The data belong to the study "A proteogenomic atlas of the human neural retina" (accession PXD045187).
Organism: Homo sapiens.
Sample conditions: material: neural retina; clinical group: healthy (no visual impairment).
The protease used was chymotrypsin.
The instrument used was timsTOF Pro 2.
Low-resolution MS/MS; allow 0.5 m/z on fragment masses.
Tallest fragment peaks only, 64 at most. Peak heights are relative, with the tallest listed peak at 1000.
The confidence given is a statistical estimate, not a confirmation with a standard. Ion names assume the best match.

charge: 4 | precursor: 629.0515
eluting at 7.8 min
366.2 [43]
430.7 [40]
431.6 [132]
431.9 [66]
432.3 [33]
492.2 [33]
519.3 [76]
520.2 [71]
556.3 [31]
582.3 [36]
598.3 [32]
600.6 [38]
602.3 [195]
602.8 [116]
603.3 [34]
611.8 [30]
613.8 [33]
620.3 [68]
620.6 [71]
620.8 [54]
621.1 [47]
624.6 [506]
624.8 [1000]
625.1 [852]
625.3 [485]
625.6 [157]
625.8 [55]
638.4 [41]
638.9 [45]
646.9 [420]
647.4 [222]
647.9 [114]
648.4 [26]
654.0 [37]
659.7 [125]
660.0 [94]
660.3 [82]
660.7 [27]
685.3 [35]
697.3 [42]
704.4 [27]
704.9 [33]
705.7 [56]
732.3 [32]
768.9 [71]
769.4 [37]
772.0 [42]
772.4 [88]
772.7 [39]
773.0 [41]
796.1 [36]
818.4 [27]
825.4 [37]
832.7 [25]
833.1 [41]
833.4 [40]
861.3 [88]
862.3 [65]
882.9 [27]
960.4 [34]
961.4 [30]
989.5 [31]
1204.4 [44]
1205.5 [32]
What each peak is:
582.3,y5
697.3,y6 +D
825.4,y7 +K
646.9,y11(2+)
431.6,y11(3+)
704.4,y12(2+) +D
768.9,y13(2+) +E
818.4,y14(2+) +V
882.9,y15(2+) +E
660.0,b12(2+)
519.3,b5-18
732.3,b7-17
861.3,b8-17
960.4,b9-17
602.3,b11-18(2+)
624.8,parent-18(4+)
Interpretation: QAAEHPDEVEDPKNKKDAKSNY, 99%
Mods: none; Molecular formula: C106H165N31O40; Mass error: -2.4 ppm; Matched intensity: 35%; Bond coverage: 9 of 21; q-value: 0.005